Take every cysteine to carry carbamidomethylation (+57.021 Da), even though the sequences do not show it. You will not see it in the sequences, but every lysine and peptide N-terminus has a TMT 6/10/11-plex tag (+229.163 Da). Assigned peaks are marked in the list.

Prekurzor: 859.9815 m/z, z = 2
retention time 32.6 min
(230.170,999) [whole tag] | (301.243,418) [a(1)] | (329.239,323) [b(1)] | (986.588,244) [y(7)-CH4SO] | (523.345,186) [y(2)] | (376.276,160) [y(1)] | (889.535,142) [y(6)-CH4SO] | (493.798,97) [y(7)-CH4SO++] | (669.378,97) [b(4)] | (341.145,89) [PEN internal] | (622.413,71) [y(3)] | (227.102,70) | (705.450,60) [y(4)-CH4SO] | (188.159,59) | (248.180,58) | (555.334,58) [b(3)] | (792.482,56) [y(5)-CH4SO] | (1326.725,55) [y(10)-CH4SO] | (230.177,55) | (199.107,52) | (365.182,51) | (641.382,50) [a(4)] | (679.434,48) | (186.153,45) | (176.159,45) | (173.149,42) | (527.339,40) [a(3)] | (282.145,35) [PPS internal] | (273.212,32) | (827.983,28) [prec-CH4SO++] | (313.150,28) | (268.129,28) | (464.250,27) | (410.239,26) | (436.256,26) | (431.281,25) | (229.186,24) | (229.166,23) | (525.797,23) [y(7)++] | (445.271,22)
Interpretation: VPENPPSM(ox)VFK, probability 99%
Chemical formula: C73[13C]8H129N15[15N]2O21S; Calculated mass: 1717.9479 Da; Error: +0.3 ppm; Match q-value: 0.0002; Residues the ladder does not order: P2-E3, P5-M8

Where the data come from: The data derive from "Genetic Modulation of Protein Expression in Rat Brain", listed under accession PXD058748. Organism of origin: Rattus norvegicus. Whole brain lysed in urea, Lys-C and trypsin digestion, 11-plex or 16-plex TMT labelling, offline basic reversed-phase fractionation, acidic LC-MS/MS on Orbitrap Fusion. Sample details: material: whole brain. Peptides were generated by digestion with trypsin. Run on Orbitrap Fusion, fragmented with HCD.